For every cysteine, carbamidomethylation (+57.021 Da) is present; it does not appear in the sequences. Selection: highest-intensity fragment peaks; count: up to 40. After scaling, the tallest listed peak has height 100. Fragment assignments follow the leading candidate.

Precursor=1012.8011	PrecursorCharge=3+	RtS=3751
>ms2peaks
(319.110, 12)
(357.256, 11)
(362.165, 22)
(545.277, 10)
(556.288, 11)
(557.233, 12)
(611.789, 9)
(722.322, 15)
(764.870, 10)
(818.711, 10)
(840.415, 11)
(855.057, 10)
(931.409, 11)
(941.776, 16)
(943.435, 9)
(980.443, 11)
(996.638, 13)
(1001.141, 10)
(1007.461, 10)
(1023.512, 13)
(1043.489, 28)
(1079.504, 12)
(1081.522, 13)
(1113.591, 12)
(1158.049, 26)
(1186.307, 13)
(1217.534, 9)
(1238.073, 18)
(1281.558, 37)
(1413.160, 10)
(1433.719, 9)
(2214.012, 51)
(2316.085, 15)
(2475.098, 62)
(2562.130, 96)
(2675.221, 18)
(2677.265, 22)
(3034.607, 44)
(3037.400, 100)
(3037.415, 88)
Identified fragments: y9++ 556.288 | y17++ 1043.489 | y19 2214.012 | y20++ 1158.049 | y21 2475.098 | y21++ 1238.073 | y22 2562.130 | y22++ 1281.558 | y23 2675.221 | b3 362.165 | b6 722.322
Putative peptide: VDFISCTGANLEEDLM(ox)NLVAHSHYER
Estimated confidence: 90%
Chemical formula: C129H198N36O45S2 | Share of listed intensity explained: 42%

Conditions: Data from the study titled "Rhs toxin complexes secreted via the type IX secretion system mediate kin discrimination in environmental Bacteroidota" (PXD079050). The biological source of the sample is Chryseobacterium nematophagum. Experimental condition: material: culture supernatant (secreted proteins); genotype: wild type; time: overnight culture; extract: TCA precipitation. Proteins were subjected to digestion with trypsin. Mass spectrometer used: timsTOF HT.